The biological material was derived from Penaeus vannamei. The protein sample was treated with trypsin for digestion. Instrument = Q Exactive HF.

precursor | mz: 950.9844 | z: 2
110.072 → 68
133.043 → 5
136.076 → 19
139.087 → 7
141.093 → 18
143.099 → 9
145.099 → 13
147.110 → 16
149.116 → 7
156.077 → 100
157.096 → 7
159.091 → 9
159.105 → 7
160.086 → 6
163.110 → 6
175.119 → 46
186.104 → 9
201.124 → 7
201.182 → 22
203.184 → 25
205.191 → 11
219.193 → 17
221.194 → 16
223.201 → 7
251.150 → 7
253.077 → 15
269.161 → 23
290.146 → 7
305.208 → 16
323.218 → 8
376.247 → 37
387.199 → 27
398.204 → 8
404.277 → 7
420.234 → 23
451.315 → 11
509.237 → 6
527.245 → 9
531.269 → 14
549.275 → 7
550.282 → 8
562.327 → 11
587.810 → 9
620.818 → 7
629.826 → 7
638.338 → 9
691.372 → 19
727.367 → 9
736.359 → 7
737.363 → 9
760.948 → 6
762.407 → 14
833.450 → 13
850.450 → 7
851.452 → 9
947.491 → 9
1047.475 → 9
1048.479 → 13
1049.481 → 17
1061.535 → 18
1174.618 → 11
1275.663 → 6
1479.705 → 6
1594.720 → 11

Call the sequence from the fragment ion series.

The precursor appears at m/z 950.9844 with charge 2+; its neutral mass is 1899.954 Da.

y ladder, read from the C-terminal end, beginning with water plus a proton (19.018):
y1 156.077: +137.059 = H
y2 269.161: +113.084 = L/I
y3 398.204: +129.043 = E
y4 527.245: +129.041 = E
y6 727.367: +200.122 = a gap that could be L/I + S, or T + V
Last y -> MH+ (whole peptide): 1173.59 = a gap, left open

From the N-terminus, the b series, with one proton (1.007) as its origin:
b1 376.247: +375.240 = A with the terminal +304.21
b2 562.327: +186.080 = W
b3 691.372: +129.045 = E
b4 762.407: +71.035 = A
b5 833.450: +71.043 = A
b6 947.491: +114.041 = N
b7 1061.535: +114.044 = N
b8 1174.618: +113.083 = L/I
b9 1275.663: +101.045 = T

Joining the ladders at b 1275.663 and y 527.245: 99.06 = V

So the match is (itraq8)-AWEAANNITVEELH, and its mass works out to 1899.963 Da. Note that the steps do not separate L from I.

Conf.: 99%
What each peak is:
mz,ion
156.08,y1
269.16,y2
398.20,y3
527.25,y4
727.37,y6
376.25,b1
562.33,b2
691.37,b3
762.41,b4
833.45,b5
947.49,b6
1061.54,b7
1174.62,b8
1275.66,b9
251.15,y2-H2O
509.24,y4-H2O
201.12,internal TV
110.07,immonium H
159.09,immonium W